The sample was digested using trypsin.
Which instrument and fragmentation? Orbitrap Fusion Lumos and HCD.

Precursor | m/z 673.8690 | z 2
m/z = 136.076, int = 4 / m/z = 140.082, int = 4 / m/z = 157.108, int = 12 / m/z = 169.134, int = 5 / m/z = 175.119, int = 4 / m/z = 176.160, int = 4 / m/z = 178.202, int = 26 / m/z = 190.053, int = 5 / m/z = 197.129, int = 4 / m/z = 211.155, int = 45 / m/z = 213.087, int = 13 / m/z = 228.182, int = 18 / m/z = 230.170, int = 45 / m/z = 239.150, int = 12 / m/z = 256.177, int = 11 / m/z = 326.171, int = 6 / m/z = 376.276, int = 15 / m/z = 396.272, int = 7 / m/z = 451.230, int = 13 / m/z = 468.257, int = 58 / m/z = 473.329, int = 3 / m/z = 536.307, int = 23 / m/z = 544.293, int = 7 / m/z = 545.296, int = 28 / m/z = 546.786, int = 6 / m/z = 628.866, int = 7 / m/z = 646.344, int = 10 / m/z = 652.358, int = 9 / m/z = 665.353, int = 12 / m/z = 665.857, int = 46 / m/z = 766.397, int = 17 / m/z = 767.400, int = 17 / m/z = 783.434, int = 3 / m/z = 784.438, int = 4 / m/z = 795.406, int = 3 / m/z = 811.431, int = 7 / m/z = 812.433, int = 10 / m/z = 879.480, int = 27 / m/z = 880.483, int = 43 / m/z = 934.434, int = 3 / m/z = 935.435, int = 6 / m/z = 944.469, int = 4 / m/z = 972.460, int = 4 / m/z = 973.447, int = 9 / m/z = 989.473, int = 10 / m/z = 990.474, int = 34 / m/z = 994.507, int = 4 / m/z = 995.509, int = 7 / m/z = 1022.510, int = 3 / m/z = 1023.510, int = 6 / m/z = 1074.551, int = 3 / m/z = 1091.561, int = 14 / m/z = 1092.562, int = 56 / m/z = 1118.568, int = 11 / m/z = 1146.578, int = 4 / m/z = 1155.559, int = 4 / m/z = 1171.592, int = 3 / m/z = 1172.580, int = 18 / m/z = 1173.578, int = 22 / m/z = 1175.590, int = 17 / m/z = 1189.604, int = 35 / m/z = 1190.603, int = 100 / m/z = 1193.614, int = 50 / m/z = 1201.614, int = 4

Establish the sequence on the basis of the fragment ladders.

Precursor m/z 673.8690 at 2+ works out to 1345.723 Da neutral mass.

y-ion ladder, read starting at the C-terminus, from H2O plus a proton (19.018):
y1 376.276: +357.258 = K(+229.16)
y2 536.307: +160.031 = C(+57.02)
y3 665.353: +129.046 = E
y4 766.397: +101.044 = T
y5 879.480: +113.083 = L/I
y6 994.507: +115.027 = D
y7 1091.561: +97.054 = P
Final y -> MH+: 255.17 = possibly R + V (order not shown)

b series, N-terminal end first, starting from the mass of a proton (1.007):
b2 256.177: +255.170 = possibly R + V (order not shown)
b4 468.257: +212.080 = possibly D + P (order not shown)
b(n) 811.431: +343.174 = a gap that this step does not resolve
What is left from the last b ion to MH+ less water: 517.29 = possibly C(+57.02) + K(+229.16) (order not shown)

Combined: [255.170]PDLTEC[Carbamidomethyl]K[TMT6plex]. These steps give only the mass of each gap. Leu and Ile weigh the same, so both are written L.

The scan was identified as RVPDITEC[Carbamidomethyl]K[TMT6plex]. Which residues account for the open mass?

The gap of 255.170 is RV, calculated 255.170.
Whole peptide: calculated 1345.723 Da, measured 1345.723.

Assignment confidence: near certain
Matched peaks: a(2) (228.182), intact tag (230.170), b(2)-NH3 (239.150), b(2) (256.177), internal-PDI (326.171), y(1) (376.276), b(4)-NH3 (451.230), b(4) (468.257), y(2) (536.307), y(3) (665.353), y(4) (766.397), a(7) (783.434), b(7) (811.431), y(5) (879.480), y(6) (994.507), y(7) (1091.561)